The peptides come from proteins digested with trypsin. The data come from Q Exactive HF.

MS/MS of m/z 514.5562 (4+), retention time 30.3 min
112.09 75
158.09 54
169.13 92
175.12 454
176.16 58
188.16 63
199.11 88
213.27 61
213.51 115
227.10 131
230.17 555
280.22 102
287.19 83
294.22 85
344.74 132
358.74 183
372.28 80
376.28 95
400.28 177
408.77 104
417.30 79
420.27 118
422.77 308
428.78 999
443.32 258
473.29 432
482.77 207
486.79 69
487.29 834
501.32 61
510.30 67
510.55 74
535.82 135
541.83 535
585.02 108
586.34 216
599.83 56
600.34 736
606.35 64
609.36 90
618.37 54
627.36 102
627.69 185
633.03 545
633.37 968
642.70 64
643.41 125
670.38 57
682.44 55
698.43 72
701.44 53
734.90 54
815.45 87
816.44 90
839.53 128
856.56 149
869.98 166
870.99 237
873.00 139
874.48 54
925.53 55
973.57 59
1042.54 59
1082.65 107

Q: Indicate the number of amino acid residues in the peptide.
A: Residue count: 11.

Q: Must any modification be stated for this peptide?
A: Yes. The peptide carries the following: a TMT 6/10/11-plex tag on the N-terminus, a TMT 6/10/11-plex tag on K1 and a TMT 6/10/11-plex tag on K9.

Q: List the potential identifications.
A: {"[TMT6plex]-K[TMT6plex]EQEPEPVK[TMT6plex]QR": "99%"}

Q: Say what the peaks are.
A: 112.09 [imm R-NH3], 158.09 [y1-NH3], 175.12 [y1], 199.11 [int EP-CO], 227.10 [int EP], 230.17 [intact tag], 294.22 [b1++], 358.74 [b2++], 420.27 [y5-NH3++], 422.77 [b3++], 428.78 [y5++], 487.29 [b4++], 510.30 [parent-NH3++++], 510.55 [parent-NH3++++ isotope], 535.82 [b5++], 541.83 [y7++], 585.02 [b9+++], 600.34 [b6++], 606.35 [y8++], 643.41 [y3-NH3], 670.38 [y9++], 682.44 [int PVK[TMT6plex]Q], 734.90 [y10++], 839.53 [y5-NH3], 856.56 [y5], 973.57 [b4], 1082.65 [y7]

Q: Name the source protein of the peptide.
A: Protein phosphatase 1 regulatory subunit 3A (PPP1R3A, A0A5F5Q4B8), residues 236 to 246.

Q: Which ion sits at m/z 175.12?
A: The ion observed at m/z 175.12 is y1. It represents the last residue (R), charge 1+.

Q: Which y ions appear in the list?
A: y1, y5, y7, y8, y9 and y10.

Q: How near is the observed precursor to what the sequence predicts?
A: m/z (calc) = 514.5596; error = -6.6 ppm.